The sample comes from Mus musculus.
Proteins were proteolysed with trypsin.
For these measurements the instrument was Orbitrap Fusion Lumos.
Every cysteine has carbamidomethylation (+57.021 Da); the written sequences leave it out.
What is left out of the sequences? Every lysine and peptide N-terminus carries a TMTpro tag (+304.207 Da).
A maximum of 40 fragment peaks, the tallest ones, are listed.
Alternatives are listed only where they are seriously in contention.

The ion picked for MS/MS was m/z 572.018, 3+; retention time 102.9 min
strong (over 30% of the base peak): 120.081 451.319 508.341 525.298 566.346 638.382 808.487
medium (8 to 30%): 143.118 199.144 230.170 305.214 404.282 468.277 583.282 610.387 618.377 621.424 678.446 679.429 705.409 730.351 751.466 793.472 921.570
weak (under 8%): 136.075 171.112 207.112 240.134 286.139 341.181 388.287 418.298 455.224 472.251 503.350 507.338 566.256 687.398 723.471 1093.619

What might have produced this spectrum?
{"YGLIGLN(deam)GIGK": "strong"}

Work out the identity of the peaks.
508.34 y2, 638.38 b3, 808.49 b5, 451.32 y1, 566.35 p-NH3+++, 525.30 b2, 751.47 b4, 610.39 a3, 793.47 y5, 305.21 whole tag, 621.42 y3, 468.28 b1, 143.12 internal GL-CO, 678.45 y4, 921.57 b6, 136.08 imm(Y), 1093.62 b8, 723.47 a4, 171.11 internal GL, 286.14 internal GLN(deam)

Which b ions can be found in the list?
b1, b2, b3, b4, b5, b6 and b8.